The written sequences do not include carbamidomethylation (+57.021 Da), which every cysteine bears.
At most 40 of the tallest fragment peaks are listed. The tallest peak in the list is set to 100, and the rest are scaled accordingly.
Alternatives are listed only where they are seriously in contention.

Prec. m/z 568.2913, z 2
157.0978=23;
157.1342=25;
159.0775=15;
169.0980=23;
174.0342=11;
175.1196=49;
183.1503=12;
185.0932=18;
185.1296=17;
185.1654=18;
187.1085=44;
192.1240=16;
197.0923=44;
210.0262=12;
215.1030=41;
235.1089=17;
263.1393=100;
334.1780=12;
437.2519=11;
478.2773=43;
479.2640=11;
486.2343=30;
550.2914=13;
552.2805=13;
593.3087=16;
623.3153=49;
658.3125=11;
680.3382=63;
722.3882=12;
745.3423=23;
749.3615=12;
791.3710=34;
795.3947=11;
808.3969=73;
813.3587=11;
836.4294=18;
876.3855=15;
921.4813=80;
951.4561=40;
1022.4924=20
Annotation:
175.12	y1+
437.25	y3+
552.28	y4+
623.32	y5+
722.39	y6+
836.43	y7+
951.46	y8+
1022.49	y9+
185.13	b2+
157.13	a2+
Suggested sequence: LADNVADYVR - 99%
Chemical formula: C49H78N14O17
Calculated monoisotopic mass: 1134.5669 Da
Mass error: +1.0 ppm
From protein: Uroporphyrinogen decarboxylase (CHLRE_11g467700v5, A8JC21)
Organism: Chlamydomonas reinhardtii

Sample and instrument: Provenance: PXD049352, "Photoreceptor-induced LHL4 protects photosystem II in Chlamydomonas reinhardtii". The sample comes from Chlamydomonas reinhardtii. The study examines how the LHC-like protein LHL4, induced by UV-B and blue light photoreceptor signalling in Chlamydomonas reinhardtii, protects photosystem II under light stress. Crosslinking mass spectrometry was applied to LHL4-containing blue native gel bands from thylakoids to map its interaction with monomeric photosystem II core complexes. Enzymatic digestion was performed using trypsin. For these measurements the instrument was Orbitrap Exploris 480.